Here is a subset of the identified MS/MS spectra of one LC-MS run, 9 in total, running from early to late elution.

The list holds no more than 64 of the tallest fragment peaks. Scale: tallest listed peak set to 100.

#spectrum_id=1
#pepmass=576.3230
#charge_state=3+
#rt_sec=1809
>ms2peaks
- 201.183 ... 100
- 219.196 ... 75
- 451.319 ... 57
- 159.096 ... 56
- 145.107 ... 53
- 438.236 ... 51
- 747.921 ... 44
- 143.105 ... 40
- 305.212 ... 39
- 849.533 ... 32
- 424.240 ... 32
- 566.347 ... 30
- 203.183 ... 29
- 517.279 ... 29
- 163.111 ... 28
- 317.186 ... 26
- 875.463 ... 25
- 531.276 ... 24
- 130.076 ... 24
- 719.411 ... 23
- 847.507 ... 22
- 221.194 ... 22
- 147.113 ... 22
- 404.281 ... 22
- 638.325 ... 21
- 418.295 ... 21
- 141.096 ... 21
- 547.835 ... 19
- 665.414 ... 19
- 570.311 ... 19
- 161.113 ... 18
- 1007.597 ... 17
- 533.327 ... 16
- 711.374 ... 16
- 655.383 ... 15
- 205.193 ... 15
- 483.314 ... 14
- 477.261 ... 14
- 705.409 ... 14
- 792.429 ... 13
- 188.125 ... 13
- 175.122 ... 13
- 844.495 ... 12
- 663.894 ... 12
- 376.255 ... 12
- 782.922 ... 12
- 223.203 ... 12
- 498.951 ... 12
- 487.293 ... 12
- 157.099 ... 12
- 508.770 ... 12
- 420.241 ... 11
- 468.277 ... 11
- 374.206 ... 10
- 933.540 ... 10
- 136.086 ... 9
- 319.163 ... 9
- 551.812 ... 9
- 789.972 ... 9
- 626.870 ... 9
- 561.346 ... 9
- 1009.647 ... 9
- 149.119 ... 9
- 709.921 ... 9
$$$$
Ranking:
* [iTRAQ8plex]-RGDNQWVDK[iTRAQ8plex] at M+1 (firm)
Interpreted peaks: whole tag 305.212, b_3++ 317.186, b_4++ 374.206, b_5++ 438.236, y_1 451.319, b_6++ 531.276, y_2 566.347, parent-NH3+++ 570.311, b_8++ 638.325, y_3 665.414, b_5 875.463

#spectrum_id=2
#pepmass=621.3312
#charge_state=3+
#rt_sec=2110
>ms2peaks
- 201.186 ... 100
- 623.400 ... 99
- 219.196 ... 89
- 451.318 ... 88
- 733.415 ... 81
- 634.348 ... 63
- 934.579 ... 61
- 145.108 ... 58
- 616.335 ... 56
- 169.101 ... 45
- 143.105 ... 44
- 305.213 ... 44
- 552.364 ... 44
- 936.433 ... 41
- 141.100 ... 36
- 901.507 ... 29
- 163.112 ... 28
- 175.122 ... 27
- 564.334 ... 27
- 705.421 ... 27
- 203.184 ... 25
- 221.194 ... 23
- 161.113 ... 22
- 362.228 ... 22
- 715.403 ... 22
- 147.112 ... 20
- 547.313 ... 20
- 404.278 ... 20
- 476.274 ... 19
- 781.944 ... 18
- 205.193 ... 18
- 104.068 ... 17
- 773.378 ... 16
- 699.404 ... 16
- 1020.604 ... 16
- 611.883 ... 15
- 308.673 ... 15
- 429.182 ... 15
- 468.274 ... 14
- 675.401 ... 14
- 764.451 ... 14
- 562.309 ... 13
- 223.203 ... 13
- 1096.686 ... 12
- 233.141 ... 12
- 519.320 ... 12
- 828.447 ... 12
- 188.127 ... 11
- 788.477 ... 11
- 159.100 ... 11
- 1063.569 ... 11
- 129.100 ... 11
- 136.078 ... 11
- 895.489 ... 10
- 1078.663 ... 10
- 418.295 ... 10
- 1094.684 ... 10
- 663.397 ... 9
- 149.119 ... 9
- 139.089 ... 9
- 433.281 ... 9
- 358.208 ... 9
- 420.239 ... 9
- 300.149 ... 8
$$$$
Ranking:
* [iTRAQ8plex]-GNASVPAMEM[Oxidation]TK[iTRAQ8plex] at M+2 (firm)
Interpreted peaks: whole tag 305.213, b_1 362.228, PAME internal 429.182, y_1 451.318, b_2 476.274, a_3 519.320, b_3 547.313, y_2 552.364, b_4-H2O 616.335, b_4 634.348, y_3 699.404, a_5 705.421, b_5-H2O 715.403, b_5 733.415, y_4 828.447, y_5-CH4SO 895.489, b_7 901.507, y_7-CH4SO 1063.569

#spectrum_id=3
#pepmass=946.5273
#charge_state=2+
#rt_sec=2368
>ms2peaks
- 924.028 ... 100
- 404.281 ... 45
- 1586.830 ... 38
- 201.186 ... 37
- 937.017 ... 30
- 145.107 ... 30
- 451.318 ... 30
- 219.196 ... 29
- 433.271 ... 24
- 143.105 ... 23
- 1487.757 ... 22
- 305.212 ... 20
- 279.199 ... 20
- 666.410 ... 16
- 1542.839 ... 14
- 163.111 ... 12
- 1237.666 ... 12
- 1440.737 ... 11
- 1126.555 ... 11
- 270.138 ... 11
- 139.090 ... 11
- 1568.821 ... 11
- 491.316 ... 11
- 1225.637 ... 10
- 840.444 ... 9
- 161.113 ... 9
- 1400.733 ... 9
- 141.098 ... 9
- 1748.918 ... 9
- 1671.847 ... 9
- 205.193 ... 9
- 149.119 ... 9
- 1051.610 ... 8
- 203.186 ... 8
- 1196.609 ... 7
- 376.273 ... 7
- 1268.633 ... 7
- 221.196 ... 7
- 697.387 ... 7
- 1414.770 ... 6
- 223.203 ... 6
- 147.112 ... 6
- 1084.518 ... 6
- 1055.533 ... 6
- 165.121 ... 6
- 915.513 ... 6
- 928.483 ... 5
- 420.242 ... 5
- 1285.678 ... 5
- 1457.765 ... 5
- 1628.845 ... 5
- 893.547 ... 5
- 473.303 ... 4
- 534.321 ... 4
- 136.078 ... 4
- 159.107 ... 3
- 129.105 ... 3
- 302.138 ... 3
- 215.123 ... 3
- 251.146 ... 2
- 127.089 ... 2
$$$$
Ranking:
* [iTRAQ8plex]-VSYGEGTGAVSQK[iTRAQ8plex] at M+1 (firm)
Interpreted peaks: Imm-Y 136.078, whole tag 305.212, b_1 404.281, y_1 451.318, b_2-H2O 473.303, b_2 491.316, y_3 666.410, b_5 840.444, y_6 893.547, parent-H2O++ 937.017, y_8 1051.610, b_8 1055.533, b_9 1126.555, b_10 1225.637, y_10 1237.666, y_11 1400.733, b_12 1440.737, y_12 1487.757

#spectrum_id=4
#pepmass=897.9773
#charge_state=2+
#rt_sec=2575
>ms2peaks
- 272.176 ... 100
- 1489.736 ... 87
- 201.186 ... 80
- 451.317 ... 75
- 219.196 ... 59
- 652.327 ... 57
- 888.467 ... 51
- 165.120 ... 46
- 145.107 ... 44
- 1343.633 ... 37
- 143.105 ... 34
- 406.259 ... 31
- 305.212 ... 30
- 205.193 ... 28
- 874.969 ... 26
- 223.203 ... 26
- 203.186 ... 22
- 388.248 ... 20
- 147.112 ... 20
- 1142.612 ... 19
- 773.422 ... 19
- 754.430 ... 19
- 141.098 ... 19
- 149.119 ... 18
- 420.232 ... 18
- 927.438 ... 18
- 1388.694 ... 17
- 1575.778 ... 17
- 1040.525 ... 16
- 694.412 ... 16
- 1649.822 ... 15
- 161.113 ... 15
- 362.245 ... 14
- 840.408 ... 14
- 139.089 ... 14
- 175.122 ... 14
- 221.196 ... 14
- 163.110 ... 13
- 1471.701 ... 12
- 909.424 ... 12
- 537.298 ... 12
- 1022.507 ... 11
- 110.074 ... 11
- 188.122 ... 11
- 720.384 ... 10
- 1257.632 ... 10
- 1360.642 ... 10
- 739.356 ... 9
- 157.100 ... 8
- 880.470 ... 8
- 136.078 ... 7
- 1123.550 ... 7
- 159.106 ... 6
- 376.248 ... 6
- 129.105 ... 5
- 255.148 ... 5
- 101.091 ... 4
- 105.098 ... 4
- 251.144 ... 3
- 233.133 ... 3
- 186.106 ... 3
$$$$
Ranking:
* [iTRAQ8plex]-TMDSTSLTSDK[iTRAQ8plex] at M+1 (firm)
Interpreted peaks: whole tag 305.212, b_1 406.259, y_1 451.317, b_2 537.298, b_3 652.327, b_4 739.356, y_4 754.430, b_5 840.408, parent-H2O++ 888.467, b_6-H2O 909.424, b_6 927.438, b_7-H2O 1022.507, b_7 1040.525, b_8-H2O 1123.550, y_8 1142.612, y_9 1257.632, b_10 1343.633, y_10 1388.694

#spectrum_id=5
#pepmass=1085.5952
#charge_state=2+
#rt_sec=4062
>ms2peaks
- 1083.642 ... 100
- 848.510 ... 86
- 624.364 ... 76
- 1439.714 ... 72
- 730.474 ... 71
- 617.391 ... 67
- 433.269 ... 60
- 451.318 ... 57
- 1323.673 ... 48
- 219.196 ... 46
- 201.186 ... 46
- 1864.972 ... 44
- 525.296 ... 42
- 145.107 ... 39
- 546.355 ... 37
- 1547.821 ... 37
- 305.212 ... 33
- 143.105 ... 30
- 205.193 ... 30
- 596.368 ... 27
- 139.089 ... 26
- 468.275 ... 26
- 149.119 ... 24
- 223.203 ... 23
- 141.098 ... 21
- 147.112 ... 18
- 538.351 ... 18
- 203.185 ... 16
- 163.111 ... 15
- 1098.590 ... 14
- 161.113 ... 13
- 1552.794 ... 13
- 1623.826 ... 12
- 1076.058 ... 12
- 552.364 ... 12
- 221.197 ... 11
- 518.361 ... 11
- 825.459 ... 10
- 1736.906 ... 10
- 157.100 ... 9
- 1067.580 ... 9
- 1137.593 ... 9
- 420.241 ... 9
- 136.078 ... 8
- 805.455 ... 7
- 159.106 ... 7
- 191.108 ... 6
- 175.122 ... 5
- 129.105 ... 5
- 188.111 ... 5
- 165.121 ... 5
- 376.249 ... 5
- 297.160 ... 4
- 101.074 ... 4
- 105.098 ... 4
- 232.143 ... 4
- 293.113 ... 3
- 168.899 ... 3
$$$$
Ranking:
* [iTRAQ8plex]-QLALPEDSSVTGESK[iTRAQ8plex] at M+1 (firm)
Interpreted peaks: whole tag 305.212, b_1 433.269, y_1 451.318, a_2 518.361, y_2 538.351, b_2 546.355, b_3 617.391, b_4 730.474, y_5 825.459, y_8 1098.590, y_11 1439.714, y_12 1552.794, y_13 1623.826, y_14 1736.906

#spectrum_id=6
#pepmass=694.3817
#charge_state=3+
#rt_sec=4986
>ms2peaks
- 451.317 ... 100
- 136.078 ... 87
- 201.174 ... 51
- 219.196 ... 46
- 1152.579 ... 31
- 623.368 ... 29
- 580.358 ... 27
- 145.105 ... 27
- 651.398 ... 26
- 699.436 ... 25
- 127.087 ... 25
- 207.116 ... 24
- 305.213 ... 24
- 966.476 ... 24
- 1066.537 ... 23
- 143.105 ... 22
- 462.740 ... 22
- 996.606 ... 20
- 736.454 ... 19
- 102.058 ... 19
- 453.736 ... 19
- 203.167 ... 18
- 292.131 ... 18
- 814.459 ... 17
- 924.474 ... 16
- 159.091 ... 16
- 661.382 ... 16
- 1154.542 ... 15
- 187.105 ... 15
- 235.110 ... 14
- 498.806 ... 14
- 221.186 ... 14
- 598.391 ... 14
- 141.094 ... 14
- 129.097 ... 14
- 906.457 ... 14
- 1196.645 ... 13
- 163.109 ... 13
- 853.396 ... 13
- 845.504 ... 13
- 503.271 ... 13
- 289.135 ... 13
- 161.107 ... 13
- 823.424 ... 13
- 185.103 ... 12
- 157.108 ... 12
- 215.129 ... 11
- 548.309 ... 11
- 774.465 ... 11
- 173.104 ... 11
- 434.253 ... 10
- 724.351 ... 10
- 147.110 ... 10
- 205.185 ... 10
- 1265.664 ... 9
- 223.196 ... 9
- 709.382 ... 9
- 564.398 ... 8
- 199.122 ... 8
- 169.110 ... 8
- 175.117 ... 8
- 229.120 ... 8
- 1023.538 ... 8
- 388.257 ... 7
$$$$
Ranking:
* [iTRAQ8plex]-FQENTVELYAEK[iTRAQ8plex] at M+2 (firm)
Interpreted peaks: whole tag 305.213, y_1 451.317, y_2 580.358, y_3 651.398, b_3 709.382, y_4 814.459, b_4 823.424, b_5-H2O 906.457, b_5 924.474, b_6 1023.538, b_7 1152.579, b_8 1265.664

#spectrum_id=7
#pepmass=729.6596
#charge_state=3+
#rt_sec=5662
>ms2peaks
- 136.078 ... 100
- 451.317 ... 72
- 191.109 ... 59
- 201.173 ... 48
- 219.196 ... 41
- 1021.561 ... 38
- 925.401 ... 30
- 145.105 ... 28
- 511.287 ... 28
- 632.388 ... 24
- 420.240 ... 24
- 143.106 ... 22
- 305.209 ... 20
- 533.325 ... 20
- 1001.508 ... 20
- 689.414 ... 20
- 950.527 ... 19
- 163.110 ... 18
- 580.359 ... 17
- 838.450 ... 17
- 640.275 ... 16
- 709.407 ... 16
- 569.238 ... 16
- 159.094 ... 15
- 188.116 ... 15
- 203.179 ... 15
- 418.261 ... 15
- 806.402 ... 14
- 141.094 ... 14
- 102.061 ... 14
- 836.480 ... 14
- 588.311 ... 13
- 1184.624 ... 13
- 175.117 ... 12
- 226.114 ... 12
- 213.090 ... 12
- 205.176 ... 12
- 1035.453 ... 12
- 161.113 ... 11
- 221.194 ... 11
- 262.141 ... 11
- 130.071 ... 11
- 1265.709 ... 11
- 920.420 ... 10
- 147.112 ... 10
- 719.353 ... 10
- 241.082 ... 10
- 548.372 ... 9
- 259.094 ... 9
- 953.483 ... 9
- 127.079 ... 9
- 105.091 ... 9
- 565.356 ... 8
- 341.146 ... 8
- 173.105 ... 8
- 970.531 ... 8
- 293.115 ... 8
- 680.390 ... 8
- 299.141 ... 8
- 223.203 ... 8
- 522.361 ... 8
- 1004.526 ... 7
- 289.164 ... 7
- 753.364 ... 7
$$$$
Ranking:
* [iTRAQ8plex]-C[Methylthio]DALGDPQDNSMGLENR at M+2 (good)
Interpreted peaks: y_1 175.117, y_2 289.164, b_2 569.238, y_5 588.311, b_3 640.275, y_6 719.353, b_4 753.364, y_8 920.420, b_6 925.401, y_9 1035.453

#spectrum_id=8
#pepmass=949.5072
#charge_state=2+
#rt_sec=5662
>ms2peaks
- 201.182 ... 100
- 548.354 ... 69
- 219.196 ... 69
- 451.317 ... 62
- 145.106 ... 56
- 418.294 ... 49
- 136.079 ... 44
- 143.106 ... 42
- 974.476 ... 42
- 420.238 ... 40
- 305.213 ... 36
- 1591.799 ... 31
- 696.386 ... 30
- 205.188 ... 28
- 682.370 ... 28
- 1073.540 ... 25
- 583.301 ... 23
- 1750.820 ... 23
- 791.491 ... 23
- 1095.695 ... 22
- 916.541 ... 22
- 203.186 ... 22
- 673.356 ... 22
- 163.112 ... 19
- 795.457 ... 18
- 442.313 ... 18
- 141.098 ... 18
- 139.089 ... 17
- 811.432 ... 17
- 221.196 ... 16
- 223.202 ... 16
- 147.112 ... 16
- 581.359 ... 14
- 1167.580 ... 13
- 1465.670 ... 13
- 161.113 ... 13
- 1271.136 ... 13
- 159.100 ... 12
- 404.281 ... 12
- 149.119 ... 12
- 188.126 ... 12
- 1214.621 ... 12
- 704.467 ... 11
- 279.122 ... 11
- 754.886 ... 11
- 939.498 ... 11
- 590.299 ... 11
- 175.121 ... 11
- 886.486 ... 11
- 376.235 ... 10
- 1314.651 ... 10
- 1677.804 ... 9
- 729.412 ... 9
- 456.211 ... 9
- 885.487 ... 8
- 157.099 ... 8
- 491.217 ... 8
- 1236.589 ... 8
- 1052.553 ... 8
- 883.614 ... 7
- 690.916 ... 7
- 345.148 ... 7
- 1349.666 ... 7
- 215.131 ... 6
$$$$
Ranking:
* [iTRAQ8plex]-DYVIQEDFMK[iTRAQ8plex] at M+2 (firm)
Interpreted peaks: whole tag 305.213, b_1 420.238, y_1 451.317, b_2 583.301, b_3 682.370, b_4 795.457, parent-H2O++ 939.498, b_6 1052.553, b_7 1167.580, b_8 1314.651

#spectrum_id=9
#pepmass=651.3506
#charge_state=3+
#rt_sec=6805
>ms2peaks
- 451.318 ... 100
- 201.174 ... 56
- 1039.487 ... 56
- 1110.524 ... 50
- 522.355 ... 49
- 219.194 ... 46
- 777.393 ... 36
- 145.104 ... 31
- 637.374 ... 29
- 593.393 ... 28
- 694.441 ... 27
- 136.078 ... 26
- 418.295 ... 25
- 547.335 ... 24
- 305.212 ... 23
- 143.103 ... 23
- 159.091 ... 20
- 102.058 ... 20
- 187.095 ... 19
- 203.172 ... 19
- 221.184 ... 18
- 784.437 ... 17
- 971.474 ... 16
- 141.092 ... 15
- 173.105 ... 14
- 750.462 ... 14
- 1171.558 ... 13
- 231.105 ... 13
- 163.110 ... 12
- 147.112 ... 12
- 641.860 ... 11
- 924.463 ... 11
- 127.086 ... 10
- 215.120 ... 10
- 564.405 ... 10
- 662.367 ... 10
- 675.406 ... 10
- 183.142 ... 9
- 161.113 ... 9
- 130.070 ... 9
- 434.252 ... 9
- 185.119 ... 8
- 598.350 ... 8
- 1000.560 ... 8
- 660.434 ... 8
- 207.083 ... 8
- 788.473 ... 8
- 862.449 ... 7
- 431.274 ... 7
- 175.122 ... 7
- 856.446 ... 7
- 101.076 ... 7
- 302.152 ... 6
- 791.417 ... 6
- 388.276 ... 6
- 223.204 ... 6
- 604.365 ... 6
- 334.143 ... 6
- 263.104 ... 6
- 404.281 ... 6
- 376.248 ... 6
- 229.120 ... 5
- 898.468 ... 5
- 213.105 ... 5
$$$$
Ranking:
* [iTRAQ8plex]-LEDDFDAFTAAK[iTRAQ8plex] at M+1 (firm)
Interpreted peaks: whole tag 305.212, b_1 418.295, y_1 451.318, y_2 522.355, b_2 547.335, y_3 593.393, b_3 662.367, y_4 694.441, b_4 777.393, b_5 924.463, b_6 1039.487, b_7 1110.524

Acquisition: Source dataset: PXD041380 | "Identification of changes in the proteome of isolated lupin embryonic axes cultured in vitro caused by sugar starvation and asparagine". Species listed for the study: Lupinus albus and Lupinus mutabilis. Conditions of this sample: material: embryonic axes; time: 96 h in vitro culture; medium: Heller medium. Proteins were proteolysed with trypsin. Data were collected on Q Exactive.